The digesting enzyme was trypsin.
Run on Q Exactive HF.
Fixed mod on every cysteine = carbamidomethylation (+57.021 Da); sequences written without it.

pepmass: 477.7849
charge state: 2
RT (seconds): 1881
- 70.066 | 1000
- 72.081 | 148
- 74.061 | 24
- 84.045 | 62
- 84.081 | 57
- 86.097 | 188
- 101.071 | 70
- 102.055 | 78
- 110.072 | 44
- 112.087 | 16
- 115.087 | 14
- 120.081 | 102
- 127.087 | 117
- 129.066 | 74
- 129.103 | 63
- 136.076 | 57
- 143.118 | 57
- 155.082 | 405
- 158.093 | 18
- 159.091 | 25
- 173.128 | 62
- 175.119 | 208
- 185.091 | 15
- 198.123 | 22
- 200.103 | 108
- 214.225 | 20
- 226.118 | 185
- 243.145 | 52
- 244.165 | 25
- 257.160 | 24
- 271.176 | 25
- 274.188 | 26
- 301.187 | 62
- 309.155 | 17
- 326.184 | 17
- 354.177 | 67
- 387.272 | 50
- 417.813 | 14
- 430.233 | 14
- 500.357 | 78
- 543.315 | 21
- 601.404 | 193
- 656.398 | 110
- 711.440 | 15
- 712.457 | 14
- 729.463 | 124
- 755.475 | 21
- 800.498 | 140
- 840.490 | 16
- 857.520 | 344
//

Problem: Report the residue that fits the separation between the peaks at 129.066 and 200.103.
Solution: Gap of 71.037 observed, consistent with residue mass 71.037 for alanine (A).

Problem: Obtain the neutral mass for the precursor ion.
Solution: The calculation (m/z − 1.00728) × 2 returns 953.555 Da.

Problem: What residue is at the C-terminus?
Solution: Residue: lysine (K).

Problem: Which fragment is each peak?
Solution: 244.165 [y2] | 301.187 [y3] | 430.233 [y4] | 543.315 [y5] | 656.398 [y6] | 129.066 [b2] | 200.103 [b3] | 129.103 [y1-H2O] | 101.071 [a2] | 70.066 [Imm-P] | 72.081 [Imm-V] | 84.045 [Imm-E-H2O] | 84.081 [Imm-K-NH3] | 86.097 [Imm-L/I] | 102.055 [Imm-E]

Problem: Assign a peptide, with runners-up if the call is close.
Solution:
1) AGAVLIEGPK | secure, 99%

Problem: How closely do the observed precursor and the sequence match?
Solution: Theoretical m/z = 477.7846, thus error = +0.7 ppm.

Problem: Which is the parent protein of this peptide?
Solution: DUF4143 domain-containing protein (PWF71_00965, A0AAJ5VBN4, Microbacterium maritypicum), residues 21 to 30.